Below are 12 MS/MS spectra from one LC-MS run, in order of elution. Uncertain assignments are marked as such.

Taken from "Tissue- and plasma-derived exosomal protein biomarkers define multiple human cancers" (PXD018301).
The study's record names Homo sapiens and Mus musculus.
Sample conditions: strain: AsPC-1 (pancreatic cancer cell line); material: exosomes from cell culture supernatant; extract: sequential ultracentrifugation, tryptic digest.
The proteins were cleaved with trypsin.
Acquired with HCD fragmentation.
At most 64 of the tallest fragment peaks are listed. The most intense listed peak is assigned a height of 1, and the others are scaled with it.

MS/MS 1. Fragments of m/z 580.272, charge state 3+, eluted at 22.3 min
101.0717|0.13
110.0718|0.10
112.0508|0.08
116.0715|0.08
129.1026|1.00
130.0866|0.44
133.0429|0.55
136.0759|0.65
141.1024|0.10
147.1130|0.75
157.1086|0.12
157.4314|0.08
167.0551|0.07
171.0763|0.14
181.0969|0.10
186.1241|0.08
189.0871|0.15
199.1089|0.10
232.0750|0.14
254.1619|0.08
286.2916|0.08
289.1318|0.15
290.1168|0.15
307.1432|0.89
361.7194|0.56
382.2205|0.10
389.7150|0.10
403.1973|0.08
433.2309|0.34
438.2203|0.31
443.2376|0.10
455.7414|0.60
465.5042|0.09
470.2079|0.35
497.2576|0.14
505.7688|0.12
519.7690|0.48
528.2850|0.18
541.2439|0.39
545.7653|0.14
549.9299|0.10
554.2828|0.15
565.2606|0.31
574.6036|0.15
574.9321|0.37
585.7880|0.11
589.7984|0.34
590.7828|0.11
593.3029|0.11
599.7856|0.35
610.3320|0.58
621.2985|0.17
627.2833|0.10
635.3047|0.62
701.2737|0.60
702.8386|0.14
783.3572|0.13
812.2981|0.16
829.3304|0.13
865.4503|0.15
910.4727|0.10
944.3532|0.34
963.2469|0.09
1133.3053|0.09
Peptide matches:
- RPQLDK(cam)DQC(cam)AYC(cam)K (confidence 70%)
- RPQLDKD(cam)QC(cam)AYC(cam)K (confidence 5%)
The site of the modification is ambiguous.
Ions assigned (top candidate): imm(Q) at 101.0717 | y1-H2O at 129.1026 | y1-NH3 at 130.0866 | imm(C(cam)) at 133.0429 | imm(Y) at 136.0759 | y1 at 147.1130 | C(cam)A internal at 232.0750 | b2 at 254.1619 | y2-H2O at 289.1318 | y2-NH3 at 290.1168 | y2 at 307.1432 | b3 at 382.2205 | b6-NH3++ at 389.7150 | b7++ at 455.7414 | y3 at 470.2079 | b8++ at 519.7690 | y4 at 541.2439 | b9-H2O++ at 590.7828 | b5-NH3 at 593.3029 | b9++ at 599.7856 | b5 at 610.3320 | b10++ at 635.3047 | y5 at 701.2737 | y6-NH3 at 812.2981 | y6 at 829.3304 | b7 at 910.4727 | y7 at 944.3532

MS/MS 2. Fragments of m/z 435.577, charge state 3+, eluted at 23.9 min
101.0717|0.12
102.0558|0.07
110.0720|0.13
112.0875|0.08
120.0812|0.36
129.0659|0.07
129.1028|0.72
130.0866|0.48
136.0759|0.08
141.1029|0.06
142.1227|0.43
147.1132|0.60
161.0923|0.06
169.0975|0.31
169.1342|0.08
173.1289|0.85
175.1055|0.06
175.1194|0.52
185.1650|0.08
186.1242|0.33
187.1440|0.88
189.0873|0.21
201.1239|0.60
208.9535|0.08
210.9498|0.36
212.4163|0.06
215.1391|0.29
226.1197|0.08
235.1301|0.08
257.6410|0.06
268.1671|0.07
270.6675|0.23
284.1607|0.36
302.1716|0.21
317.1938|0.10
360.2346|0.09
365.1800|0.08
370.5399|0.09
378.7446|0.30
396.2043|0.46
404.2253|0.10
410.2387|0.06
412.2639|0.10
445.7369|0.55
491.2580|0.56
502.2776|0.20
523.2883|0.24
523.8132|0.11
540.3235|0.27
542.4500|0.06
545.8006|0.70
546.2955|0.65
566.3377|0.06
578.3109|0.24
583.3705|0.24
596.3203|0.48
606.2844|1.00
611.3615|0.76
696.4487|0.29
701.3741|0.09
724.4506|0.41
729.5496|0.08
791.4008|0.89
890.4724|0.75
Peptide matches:
- ITSIVK(cam)DSSAAR (confidence 90%)
Ions assigned: imm(R-NH3) at 112.0875 | TS-CO internal at 161.0923 | SI-CO internal at 173.1289 | y1 at 175.1194 | a2 at 187.1440 | TS internal at 189.0873 | SI internal at 201.1239 | b2 at 215.1391 | b3-H2O at 284.1607 | b3 at 302.1716 | y3 at 317.1938 | y7++ at 396.2043 | y4 at 404.2253 | y8++ at 445.7369 | y5 at 491.2580 | y9++ at 502.2776 | y10++ at 545.8006 | y11++ at 596.3203 | y6 at 606.2844 | y7 at 791.4008 | y8 at 890.4724

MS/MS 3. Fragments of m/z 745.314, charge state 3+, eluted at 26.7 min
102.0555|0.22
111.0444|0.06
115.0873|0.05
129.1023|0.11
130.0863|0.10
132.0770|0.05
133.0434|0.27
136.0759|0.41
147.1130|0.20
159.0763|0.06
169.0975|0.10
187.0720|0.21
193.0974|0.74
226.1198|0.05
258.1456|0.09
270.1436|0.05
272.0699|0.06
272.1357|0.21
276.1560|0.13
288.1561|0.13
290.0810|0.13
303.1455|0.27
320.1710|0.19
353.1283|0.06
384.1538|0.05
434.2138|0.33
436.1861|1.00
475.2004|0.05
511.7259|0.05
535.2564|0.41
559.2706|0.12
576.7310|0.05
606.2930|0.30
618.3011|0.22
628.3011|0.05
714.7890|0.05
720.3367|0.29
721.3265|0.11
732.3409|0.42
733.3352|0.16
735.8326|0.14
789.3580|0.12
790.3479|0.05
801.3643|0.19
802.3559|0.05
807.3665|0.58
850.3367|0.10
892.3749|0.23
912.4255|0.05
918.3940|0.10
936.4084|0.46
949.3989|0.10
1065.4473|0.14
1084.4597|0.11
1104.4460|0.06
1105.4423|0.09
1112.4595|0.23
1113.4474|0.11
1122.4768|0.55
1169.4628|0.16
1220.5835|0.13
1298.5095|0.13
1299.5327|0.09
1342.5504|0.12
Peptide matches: no confident match

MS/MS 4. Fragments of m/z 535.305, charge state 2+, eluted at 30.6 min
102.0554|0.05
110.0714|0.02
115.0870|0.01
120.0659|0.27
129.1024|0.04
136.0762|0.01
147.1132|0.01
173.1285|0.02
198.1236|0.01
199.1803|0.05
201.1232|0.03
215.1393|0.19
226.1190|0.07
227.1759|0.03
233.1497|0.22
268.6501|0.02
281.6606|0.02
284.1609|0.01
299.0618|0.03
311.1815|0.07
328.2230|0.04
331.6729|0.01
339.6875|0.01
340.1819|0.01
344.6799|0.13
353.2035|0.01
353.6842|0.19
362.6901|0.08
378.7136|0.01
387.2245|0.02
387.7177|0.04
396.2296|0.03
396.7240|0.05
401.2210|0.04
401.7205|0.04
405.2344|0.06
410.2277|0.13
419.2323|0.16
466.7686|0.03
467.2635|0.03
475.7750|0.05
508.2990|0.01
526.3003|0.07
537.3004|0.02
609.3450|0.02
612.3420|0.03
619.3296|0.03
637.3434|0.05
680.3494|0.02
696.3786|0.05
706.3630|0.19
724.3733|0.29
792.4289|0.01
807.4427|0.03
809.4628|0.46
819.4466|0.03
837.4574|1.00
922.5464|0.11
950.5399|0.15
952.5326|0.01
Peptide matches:
- GPRPQTSLLT (confidence 99%)
Ions assigned: y1-H2O at 102.0554 | y1 at 120.0659 | SL-CO internal at 173.1285 | PQ-CO internal at 198.1236 | LL-CO internal at 199.1803 | SL internal at 201.1232 | y2-H2O at 215.1393 | PQ internal at 226.1190 | LL internal at 227.1759 | y2 at 233.1497 | b5++ at 268.6501 | b3 at 311.1815 | y3-H2O at 328.2230 | b7-H2O++ at 353.6842 | b7++ at 362.6901 | b8-H2O++ at 410.2277 | b8++ at 419.2323 | b9-H2O++ at 466.7686 | b9-NH3++ at 467.2635 | b9++ at 475.7750 | parent-H2O++ at 526.3003 | a6 at 609.3450 | b6-H2O at 619.3296 | b6 at 637.3434 | a7 at 696.3786 | b7-H2O at 706.3630 | b7 at 724.3733 | a8 at 809.4628 | b8-H2O at 819.4466 | b8 at 837.4574 | a9 at 922.5464 | b9 at 950.5399

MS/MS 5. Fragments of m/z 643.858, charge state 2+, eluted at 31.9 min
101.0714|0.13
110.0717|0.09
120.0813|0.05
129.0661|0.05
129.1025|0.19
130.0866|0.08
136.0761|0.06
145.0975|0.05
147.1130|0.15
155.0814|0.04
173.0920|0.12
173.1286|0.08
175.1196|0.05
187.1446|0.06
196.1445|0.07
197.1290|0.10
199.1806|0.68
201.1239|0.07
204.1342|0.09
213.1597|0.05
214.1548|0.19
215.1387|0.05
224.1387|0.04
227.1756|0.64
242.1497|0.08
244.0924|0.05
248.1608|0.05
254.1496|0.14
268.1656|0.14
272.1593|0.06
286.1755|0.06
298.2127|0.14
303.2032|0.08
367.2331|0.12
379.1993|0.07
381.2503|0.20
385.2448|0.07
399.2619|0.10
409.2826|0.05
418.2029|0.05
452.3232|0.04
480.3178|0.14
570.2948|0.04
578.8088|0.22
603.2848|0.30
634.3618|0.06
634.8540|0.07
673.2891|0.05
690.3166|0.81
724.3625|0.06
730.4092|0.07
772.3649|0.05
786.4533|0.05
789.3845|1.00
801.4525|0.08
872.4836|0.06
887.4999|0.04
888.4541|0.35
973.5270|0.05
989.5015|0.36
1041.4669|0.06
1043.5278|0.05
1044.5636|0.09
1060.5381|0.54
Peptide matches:
- LLATVVSGQRQD (confidence 99%)
Ions assigned: imm(Q) at 101.0714 | AT-CO internal at 145.0975 | AT-H2O internal at 155.0814 | AT internal at 173.0920 | TV-CO internal at 173.1286 | a2 at 199.1806 | TV internal at 201.1239 | b2 at 227.1756 | y2-H2O at 244.0924 | ATV-H2O internal at 254.1496 | LAT-H2O internal at 268.1656 | ATV internal at 272.1593 | LAT internal at 286.1755 | b3 at 298.2127 | b4-H2O at 381.2503 | LATV internal at 385.2448 | b4 at 399.2619 | y3 at 418.2029 | b5-H2O at 480.3178 | y5 at 603.2848 | parent-H2O++ at 634.8540 | y6-NH3 at 673.2891 | y6 at 690.3166 | y7-NH3 at 772.3649 | y7 at 789.3845 | y8 at 888.4541 | y9 at 989.5015 | y10 at 1060.5381

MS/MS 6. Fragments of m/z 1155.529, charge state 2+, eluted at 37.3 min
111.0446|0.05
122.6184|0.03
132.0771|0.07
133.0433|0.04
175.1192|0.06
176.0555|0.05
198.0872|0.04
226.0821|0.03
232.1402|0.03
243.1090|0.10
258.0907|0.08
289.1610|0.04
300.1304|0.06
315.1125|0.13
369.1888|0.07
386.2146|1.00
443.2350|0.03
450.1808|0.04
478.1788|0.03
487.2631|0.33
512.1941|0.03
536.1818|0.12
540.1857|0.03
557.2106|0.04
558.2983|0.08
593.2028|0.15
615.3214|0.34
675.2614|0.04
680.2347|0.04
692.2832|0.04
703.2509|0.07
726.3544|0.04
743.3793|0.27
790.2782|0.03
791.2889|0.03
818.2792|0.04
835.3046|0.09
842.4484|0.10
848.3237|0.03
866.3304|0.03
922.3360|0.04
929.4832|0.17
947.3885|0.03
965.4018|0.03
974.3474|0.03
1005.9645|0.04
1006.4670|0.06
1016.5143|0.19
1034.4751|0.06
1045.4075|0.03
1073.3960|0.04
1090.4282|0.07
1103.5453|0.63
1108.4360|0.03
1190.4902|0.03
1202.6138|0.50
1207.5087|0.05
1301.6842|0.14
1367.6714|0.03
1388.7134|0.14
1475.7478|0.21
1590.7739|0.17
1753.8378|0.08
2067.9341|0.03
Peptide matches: no confident match

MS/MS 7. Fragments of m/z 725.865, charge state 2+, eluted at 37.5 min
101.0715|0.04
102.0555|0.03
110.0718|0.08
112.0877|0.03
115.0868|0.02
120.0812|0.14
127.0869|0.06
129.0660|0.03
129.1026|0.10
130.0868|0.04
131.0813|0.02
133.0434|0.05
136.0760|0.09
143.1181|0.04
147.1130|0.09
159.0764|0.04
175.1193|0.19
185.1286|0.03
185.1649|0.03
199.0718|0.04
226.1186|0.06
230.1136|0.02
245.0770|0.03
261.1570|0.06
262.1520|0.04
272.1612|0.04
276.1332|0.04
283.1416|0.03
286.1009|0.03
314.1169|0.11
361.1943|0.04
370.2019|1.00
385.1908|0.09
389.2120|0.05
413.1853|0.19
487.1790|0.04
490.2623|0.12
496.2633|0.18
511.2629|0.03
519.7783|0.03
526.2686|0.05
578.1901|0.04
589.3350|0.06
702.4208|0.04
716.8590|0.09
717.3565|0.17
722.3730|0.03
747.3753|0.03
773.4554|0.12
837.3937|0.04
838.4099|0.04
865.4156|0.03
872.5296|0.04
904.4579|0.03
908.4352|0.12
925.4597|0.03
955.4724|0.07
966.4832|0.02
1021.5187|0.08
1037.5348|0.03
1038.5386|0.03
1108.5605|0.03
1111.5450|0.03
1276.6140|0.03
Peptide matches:
- C(pyrocam)VAVIADSRPHSR (confidence 70%)
Ions assigned: imm(H) at 110.0718 | imm(R-NH3) at 112.0877 | y1 at 175.1193 | IA internal at 185.1286 | y2 at 262.1520 | b3 at 314.1169 | y6-H2O++ at 361.1943 | y6++ at 370.2019 | a4 at 385.1908 | b4 at 413.1853 | y4 at 496.2633 | y9-NH3++ at 511.2629 | y9++ at 519.7783 | b5 at 526.2686 | parent-H2O++ at 716.8590 | parent-NH3++ at 717.3565 | y6-NH3 at 722.3730 | y7-NH3 at 837.3937 | y8-NH3 at 908.4352 | y8 at 925.4597 | b9 at 955.4724 | y9-NH3 at 1021.5187 | y9 at 1038.5386 | b12 at 1276.6140

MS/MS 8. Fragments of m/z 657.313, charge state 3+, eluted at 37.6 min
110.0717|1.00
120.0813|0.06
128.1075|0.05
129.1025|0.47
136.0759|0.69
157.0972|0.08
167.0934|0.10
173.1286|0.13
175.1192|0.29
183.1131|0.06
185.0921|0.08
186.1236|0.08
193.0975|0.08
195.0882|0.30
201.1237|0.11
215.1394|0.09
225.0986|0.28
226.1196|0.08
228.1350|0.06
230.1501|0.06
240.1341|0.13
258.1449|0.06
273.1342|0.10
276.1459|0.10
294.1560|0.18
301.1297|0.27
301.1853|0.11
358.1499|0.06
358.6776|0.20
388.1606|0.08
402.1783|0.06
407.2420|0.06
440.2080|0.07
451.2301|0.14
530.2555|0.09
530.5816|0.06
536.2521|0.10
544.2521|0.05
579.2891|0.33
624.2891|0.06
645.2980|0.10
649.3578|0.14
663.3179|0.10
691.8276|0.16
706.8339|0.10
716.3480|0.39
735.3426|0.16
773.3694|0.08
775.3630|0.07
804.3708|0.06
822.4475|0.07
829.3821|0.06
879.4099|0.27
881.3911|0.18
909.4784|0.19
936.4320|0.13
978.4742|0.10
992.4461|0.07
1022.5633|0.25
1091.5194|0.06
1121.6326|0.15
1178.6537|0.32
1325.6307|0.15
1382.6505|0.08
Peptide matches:
- (cam)-VTYHSPSYVYHQFER (confidence 70%)
Ions assigned: imm(H) at 110.0717 | imm(F) at 120.0813 | a1 at 129.1025 | imm(Y) at 136.0759 | b1 at 157.0972 | y1 at 175.1192 | SP internal at 185.0921 | HS internal at 225.0986 | y3++ at 226.1196 | a2 at 230.1501 | b2-H2O at 240.1341 | b2 at 258.1449 | YH-CO internal at 273.1342 | YH internal at 301.1297 | y5++ at 358.6776 | YHS internal at 388.1606 | TYH internal at 402.1783 | y6++ at 440.2080 | y3 at 451.2301 | y4 at 579.2891 | b5 at 645.2980 | y10++ at 663.3179 | y11++ at 706.8339 | y5 at 716.3480 | y12++ at 775.3630 | b7 at 829.3821 | y6 at 879.4099 | y7 at 978.4742 | b8 at 992.4461 | b9 at 1091.5194 | y10 at 1325.6307

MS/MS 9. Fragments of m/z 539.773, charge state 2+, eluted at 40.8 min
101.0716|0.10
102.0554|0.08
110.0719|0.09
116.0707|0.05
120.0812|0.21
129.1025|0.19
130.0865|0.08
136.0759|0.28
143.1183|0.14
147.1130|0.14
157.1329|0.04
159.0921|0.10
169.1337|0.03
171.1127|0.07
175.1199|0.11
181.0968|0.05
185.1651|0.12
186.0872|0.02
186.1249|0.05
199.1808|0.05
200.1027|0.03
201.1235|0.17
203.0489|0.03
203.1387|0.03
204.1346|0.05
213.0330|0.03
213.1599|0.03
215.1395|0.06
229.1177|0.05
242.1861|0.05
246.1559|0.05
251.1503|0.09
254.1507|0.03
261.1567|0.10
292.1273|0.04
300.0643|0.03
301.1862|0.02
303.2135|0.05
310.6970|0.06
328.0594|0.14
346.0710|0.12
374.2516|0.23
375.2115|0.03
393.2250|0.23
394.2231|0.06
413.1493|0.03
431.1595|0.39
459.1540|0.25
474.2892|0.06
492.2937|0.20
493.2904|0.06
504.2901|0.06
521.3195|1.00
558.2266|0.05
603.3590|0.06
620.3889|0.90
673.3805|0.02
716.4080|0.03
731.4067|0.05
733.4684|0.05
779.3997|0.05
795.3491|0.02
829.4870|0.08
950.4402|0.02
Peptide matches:
- C(pyrocam)SDIVFARK (confidence 75%)
Ions assigned: imm(F) at 120.0812 | y1-H2O at 129.1025 | y1-NH3 at 130.0865 | y1 at 147.1130 | IV-CO internal at 185.1651 | DI-CO internal at 201.1235 | a2 at 203.0489 | b2-H2O at 213.0330 | IV internal at 213.1599 | DI internal at 229.1177 | y2 at 303.2135 | y5++ at 310.6970 | b3-H2O at 328.0594 | b3 at 346.0710 | y3 at 374.2516 | FAR internal at 375.2115 | a4 at 431.1595 | b4 at 459.1540 | y4-NH3 at 504.2901 | y4 at 521.3195 | b5 at 558.2266 | y5-NH3 at 603.3590 | y5 at 620.3889 | y6 at 733.4684

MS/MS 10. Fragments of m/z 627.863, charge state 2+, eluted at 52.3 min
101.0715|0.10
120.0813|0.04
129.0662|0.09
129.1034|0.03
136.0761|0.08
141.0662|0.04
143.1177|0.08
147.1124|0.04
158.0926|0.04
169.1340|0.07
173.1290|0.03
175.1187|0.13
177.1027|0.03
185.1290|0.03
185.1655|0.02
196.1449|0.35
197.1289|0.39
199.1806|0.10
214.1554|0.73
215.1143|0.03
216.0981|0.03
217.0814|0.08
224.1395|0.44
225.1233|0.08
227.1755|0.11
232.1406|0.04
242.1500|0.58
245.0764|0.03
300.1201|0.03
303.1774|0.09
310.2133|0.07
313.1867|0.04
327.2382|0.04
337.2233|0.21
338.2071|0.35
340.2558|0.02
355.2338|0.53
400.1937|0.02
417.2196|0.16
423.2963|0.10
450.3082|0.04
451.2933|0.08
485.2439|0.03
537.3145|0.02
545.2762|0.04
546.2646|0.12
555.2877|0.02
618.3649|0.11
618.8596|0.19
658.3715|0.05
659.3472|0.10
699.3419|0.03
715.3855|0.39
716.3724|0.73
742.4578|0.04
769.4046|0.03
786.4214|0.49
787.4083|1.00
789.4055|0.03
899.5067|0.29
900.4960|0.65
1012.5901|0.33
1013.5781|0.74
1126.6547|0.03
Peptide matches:
- QLLLAGLQ(deam)NAGR (confidence 98%)
Ions assigned: a1 at 101.0715 | AG internal at 129.0662 | y1-NH3 at 158.0926 | y1 at 175.1187 | LA internal at 185.1290 | LL-CO internal at 199.1806 | a2 at 214.1554 | y2-NH3 at 215.1143 | b2-H2O at 224.1395 | b2-NH3 at 225.1233 | LL internal at 227.1755 | y2 at 232.1406 | b2 at 242.1500 | y3 at 303.1774 | a3 at 327.2382 | b3-H2O at 337.2233 | b3-NH3 at 338.2071 | b3 at 355.2338 | y4-NH3 at 400.1937 | y4 at 417.2196 | b4-H2O at 450.3082 | b4-NH3 at 451.2933 | y5 at 546.2646 | parent-H2O++ at 618.8596 | y6 at 659.3472 | y7-NH3 at 699.3419 | y7 at 716.3724 | y8 at 787.4083 | y9 at 900.4960 | y10 at 1013.5781 | y11 at 1126.6547

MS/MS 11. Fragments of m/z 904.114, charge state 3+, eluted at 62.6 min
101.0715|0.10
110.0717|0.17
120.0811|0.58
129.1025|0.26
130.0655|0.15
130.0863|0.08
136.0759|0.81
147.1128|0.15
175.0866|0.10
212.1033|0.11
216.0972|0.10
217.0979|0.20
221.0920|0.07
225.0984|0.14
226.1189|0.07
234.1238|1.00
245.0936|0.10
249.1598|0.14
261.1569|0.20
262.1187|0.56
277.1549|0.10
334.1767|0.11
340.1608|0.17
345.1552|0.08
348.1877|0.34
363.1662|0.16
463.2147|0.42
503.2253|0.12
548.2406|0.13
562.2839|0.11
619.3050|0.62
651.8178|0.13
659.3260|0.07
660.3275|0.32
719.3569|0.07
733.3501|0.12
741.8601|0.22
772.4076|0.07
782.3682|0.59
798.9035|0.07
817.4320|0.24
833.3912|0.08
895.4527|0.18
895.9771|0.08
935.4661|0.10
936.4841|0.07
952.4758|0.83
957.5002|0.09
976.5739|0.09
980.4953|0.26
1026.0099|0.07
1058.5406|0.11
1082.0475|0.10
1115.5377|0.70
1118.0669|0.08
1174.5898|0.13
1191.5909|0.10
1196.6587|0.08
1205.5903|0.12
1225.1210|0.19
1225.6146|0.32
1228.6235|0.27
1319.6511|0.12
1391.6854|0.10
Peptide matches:
- RC(cam)TQALYHSSIEALEVMSDQELK as its M+2 isotope (confidence 30%)
Ions assigned: imm(Q) at 101.0715 | imm(H) at 110.0717 | y1-H2O at 129.1025 | y1-NH3 at 130.0863 | imm(Y) at 136.0759 | y1 at 147.1128 | b11++ at 659.3260 | y6 at 719.3569 | y19++ at 1082.0475 | y10 at 1191.5909 | y12 at 1391.6854

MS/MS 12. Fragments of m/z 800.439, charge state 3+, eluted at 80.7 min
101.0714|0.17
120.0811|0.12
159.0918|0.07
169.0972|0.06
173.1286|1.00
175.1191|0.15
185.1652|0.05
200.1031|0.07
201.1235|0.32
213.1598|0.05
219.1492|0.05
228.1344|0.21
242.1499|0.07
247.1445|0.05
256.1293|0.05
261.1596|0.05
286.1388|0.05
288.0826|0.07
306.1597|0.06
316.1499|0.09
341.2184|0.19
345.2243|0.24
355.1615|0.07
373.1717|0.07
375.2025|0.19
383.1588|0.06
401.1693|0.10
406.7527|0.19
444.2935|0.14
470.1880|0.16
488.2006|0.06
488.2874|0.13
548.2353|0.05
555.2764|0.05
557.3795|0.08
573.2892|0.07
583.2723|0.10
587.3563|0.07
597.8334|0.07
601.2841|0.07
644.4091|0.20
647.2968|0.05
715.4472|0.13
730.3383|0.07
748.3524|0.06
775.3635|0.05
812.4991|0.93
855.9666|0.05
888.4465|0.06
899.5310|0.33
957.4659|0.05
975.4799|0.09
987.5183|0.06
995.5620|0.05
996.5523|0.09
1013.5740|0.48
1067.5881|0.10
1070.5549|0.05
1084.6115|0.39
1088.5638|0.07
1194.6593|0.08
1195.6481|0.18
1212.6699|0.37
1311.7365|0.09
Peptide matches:
- SIDN(deam)GIFVQLVQANSPASLVGLR (confidence 98%)
Ions assigned: imm(Q) at 101.0714 | imm(F) at 120.0811 | PA internal at 169.0972 | a2 at 173.1286 | y1 at 175.1191 | LV-CO internal at 185.1652 | QA internal at 200.1031 | b2 at 201.1235 | LV internal at 213.1598 | FV-CO internal at 219.1492 | VQ internal at 228.1344 | QL internal at 242.1499 | FV internal at 247.1445 | SPA internal at 256.1293 | IF internal at 261.1596 | N(deam)GI internal at 286.1388 | DN(deam)G internal at 288.0826 | b3 at 316.1499 | VQL internal at 341.2184 | y3 at 345.2243 | FVQ internal at 375.2025 | IDN(deam)G internal at 401.1693 | y8++ at 406.7527 | y4 at 444.2935 | b5-H2O at 470.1880 | b5 at 488.2006 | IFVQ internal at 488.2874 | y5 at 557.3795 | a6 at 573.2892 | b6-H2O at 583.2723 | y12-H2O++ at 597.8334 | b6 at 601.2841 | y6 at 644.4091 | y7 at 715.4472 | b7-H2O at 730.3383 | b7 at 748.3524 | y8 at 812.4991 | y9 at 899.5310 | b9-H2O at 957.4659 | b9 at 975.4799 | y10-H2O at 995.5620 | y10-NH3 at 996.5523 | y10 at 1013.5740 | y11-NH3 at 1067.5881 | b10-H2O at 1070.5549 | y11 at 1084.6115 | b10 at 1088.5638 | y12-H2O at 1194.6593 | y12-NH3 at 1195.6481 | y12 at 1212.6699 | y13 at 1311.7365